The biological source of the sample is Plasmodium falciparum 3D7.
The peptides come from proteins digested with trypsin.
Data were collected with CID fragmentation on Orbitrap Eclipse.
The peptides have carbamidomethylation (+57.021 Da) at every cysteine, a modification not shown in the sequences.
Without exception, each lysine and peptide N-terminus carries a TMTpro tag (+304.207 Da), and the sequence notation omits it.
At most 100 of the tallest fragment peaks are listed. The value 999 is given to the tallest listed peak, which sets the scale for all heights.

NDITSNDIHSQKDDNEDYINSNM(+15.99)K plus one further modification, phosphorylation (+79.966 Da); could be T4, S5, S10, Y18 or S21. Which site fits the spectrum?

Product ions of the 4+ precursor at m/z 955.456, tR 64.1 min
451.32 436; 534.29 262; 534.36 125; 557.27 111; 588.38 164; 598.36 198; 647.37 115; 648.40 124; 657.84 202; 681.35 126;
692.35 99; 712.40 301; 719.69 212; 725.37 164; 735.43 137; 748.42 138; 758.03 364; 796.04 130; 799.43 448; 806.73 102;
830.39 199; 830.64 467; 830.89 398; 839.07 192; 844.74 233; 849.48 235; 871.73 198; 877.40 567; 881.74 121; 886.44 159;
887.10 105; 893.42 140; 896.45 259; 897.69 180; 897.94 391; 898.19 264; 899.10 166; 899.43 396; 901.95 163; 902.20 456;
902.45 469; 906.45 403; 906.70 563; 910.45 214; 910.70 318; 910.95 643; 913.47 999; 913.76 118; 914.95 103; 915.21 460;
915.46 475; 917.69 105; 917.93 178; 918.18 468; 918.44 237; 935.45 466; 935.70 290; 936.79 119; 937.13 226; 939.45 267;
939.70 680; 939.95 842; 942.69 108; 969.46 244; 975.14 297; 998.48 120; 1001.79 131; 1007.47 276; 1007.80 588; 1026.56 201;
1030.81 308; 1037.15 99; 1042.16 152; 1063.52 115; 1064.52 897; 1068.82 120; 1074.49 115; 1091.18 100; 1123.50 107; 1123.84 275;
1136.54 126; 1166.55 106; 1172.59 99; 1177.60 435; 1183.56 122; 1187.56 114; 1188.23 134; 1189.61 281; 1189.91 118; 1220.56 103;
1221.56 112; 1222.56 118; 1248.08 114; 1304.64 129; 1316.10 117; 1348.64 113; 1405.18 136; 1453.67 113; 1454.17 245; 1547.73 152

ion(s): b9²⁺ at 657.84, b7 at 1064.52 and b8 at 1177.60 | fits: S10 | does not fit: S5. Ion(s) b9²⁺ at 657.84, b7 at 1064.52 and b8 at 1177.60: match for S10, no match for T4. On the basis of b14³⁺ at 758.03, b17³⁺ at 877.40 and y7 at 1189.61, the site that fits is S10, not Y18. The modification is on S10: NDITSNDIHS(+79.97)QKDDNEDYINSNM(+15.99)K.

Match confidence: 99%
Peak identities: 451.32 y1 | 534.29 b2 | 534.36 y2-CH4SO | 598.36 y2 | 647.37 b3 | 648.40 y3-CH4SO | 657.84 b9²⁺ | 681.35 b12³⁺ | 692.35 b10-H3PO4²⁺ | 712.40 y3 | 719.69 b13³⁺ | 735.43 y4-CH4SO | 748.42 b4 | 758.03 b14³⁺ | 796.04 b15³⁺ | 799.43 y4 | 839.07 b16³⁺ | 849.48 y5-CH4SO | 877.40 b17³⁺ | 896.45 y5-NH3 | 913.47 y5 | 939.45 parent-CH4SO⁴⁺ | 939.70 parent-CH4SO⁴⁺ iso1 | 939.95 parent-CH4SO⁴⁺ iso2 | 969.46 b19³⁺ | 1007.47 b20³⁺ | 1007.80 b20³⁺ iso1 | 1026.56 y6 | 1064.52 b7 | 1074.49 b22³⁺ | 1123.50 b23³⁺ | 1123.84 b23³⁺ iso1 | 1136.54 b14²⁺ | 1172.59 y7-NH3 | 1177.60 b8 | 1189.61 y7 | 1453.67 b19²⁺ | 1454.17 b19²⁺ iso1 | 1547.73 y10